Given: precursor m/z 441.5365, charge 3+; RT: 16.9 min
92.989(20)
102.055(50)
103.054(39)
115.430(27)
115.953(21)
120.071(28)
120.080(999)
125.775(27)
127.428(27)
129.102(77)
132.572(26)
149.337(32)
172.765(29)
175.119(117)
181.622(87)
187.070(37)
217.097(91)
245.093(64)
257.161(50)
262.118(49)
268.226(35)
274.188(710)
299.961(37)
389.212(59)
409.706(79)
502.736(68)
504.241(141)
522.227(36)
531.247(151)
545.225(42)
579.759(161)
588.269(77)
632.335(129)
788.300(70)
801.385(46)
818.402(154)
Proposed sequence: FNGGEGEKDDVR (prob. 99%)
PTMs: none
Formula: C54H83N17O22
Monoisotopic mass: 1321.5899 Da
Error: -1.7 ppm
Share of listed intensity explained: 80%
Cleavages seen: 9 of 11
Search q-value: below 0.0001
Neutral mass: 1321.588 Da
Order taken from the database: G4-E5, G6-E7
Peak identities: 175.119 -> y1, 274.188 -> y2, 389.212 -> y3, 504.241 -> y4, 632.335 -> y5, 818.402 -> y7, 409.706 -> y7^2, 502.736 -> y9^2, 531.247 -> y10^2, 588.269 -> y11^2, 262.118 -> b2, 257.161 -> y2-17, 579.759 -> y11-17^2, 245.093 -> b2-17, 187.070 -> internal-GE, 102.055 -> imm E, 120.080 -> imm F

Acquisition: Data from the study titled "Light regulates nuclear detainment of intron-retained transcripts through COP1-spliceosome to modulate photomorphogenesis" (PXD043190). Species sampled: Arabidopsis thaliana. The sample: genotype: DCS1 overexpression (YFP tag); treatment: immunoprecipitation bait DCS1 (YFP tag). The sample was digested using trypsin. Fragmentation: HCD; instrument: Orbitrap Fusion.